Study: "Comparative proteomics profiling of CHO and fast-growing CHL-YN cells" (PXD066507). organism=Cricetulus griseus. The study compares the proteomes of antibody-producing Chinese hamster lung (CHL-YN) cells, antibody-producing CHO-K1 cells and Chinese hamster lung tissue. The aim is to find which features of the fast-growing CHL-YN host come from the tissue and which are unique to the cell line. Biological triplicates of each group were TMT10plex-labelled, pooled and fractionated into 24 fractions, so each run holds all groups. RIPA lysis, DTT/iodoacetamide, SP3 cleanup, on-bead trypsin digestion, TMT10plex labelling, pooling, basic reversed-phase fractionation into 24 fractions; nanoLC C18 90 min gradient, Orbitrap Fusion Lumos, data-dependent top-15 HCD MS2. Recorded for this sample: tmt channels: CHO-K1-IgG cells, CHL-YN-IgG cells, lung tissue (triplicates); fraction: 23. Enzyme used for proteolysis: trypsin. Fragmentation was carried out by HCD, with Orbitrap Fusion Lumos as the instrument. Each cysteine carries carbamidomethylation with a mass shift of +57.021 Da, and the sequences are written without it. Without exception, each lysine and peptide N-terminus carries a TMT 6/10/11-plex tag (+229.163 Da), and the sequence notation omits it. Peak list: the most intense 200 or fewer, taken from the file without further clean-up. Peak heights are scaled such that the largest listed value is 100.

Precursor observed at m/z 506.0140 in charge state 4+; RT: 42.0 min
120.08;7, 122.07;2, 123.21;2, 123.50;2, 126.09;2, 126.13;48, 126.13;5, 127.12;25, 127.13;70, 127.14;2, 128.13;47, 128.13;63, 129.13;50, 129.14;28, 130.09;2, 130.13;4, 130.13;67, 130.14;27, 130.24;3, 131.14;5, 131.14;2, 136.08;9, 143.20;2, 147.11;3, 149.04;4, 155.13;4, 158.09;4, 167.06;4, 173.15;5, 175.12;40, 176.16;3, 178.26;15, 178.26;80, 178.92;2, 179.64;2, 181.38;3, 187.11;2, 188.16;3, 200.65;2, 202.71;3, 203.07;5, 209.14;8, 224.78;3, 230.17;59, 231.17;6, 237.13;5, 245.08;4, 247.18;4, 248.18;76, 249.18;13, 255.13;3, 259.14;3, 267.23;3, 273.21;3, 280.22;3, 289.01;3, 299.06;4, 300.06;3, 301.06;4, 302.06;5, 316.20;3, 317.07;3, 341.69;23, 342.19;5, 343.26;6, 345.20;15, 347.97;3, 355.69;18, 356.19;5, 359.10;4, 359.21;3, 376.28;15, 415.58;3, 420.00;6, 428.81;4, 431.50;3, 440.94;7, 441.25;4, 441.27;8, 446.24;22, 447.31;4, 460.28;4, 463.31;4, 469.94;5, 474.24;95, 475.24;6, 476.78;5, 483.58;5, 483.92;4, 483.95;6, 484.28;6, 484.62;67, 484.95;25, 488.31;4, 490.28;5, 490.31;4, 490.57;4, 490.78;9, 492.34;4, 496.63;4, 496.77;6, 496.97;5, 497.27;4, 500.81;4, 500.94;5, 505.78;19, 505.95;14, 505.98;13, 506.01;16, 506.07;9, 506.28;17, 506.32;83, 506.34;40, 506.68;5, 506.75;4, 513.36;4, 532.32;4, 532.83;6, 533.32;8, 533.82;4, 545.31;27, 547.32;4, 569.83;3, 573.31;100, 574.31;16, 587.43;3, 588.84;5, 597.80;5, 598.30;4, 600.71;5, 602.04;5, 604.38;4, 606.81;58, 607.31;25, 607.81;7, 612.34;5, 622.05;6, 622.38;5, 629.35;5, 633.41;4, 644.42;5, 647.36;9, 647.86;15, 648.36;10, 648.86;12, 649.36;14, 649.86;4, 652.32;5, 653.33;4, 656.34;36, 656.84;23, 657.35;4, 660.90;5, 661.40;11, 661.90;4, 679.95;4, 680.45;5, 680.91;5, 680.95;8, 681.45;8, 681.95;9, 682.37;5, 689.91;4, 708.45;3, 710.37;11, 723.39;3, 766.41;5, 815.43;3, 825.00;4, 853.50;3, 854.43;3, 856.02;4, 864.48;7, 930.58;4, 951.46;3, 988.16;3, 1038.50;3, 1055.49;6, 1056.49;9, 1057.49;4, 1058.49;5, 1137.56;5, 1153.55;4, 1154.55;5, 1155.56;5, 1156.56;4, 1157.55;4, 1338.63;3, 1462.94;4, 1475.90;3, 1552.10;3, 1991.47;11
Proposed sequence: DEVHVSDEFSKDR (prob. 0.99)
Elemental formula: C81[13C]8H139N21[15N]2O30
Precursor error: +0.1 ppm
Explained intensity: 49%
Neutral mass: 2020.027 Da
Residues whose order the peaks leave open: S6-E8, F9-D12
Identified fragments:
120.08: imm(F)
126.13: tag reporter
126.13: tag reporter
127.12: tag reporter
127.13: tag reporter
127.14: tag reporter
128.13: tag reporter
128.13: tag reporter
129.13: tag reporter
129.14: tag reporter
130.13: tag reporter
130.13: tag reporter
130.14: tag reporter
131.14: tag reporter
131.14: tag reporter
158.09: y1-NH3
175.12: y1
230.17: whole tag
231.17: whole tag iso1
345.20: b1
355.69: b4^2
356.19: b4^2 iso1
441.25: y5^2
446.24: a2
474.24: b2
475.24: b2 iso1
483.58: y10^3
483.92: y10^3 iso1
496.77: y6-H2O^2
497.27: y6-H2O^2 iso1
506.01: p^4
545.31: a3
573.31: b3
574.31: b3 iso1
597.80: y8-H2O^2
598.30: y8-H2O^2 iso1
606.81: y8^2
607.31: y8^2 iso1
607.81: y8^2 iso2
656.34: y9^2
656.84: y9^2 iso1
657.35: y9^2 iso2
682.37: a4
710.37: b4
864.48: y5-NH3